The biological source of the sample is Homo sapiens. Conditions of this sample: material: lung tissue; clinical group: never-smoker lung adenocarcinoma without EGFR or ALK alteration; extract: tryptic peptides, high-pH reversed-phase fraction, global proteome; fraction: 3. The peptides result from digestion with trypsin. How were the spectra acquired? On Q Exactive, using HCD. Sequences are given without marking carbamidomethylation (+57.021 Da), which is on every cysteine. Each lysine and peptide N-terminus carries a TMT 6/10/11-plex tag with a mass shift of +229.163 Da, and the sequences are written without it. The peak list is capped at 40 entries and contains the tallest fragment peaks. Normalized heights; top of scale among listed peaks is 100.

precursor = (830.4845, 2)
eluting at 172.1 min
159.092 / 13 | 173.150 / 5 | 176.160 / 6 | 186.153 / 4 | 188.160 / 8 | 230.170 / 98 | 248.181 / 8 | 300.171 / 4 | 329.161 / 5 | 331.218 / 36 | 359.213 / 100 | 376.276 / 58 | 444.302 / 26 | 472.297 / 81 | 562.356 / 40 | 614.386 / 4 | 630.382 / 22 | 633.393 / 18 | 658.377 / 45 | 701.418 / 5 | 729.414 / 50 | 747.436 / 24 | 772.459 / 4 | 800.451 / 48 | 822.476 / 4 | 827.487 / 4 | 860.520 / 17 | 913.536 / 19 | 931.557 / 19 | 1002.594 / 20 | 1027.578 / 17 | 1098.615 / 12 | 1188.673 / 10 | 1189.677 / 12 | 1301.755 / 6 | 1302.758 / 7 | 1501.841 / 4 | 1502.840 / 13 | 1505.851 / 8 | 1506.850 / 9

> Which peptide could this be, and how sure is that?
1. ELWAALNAWK | almost certain, 99%

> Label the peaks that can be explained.
mz,ion
159.092,immonium W
230.170,whole tag
300.171,int. LW
329.161,int. WAA
331.218,a1
359.213,b1
376.276,y1
444.302,a2
472.297,b2
562.356,y2
630.382,a3
633.393,y3
658.377,b3
701.418,a4
729.414,b4
747.436,y4
772.459,a5
800.451,b5
860.520,y5
913.536,b6
931.557,y6
1002.594,y7
1027.578,b7
1098.615,b8
1188.673,y8
1189.677,y8 13C
1301.755,y9
1302.758,y9 13C

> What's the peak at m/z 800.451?
Peak m/z 800.451 -> b5: the first 5 residues (ELWAA), charge 1+.

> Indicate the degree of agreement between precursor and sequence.
From the calculated m/z, 830.4848, an error of -0.3 ppm follows.

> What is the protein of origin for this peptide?
Grancalcin (GCA, P28676), residues 116 to 125.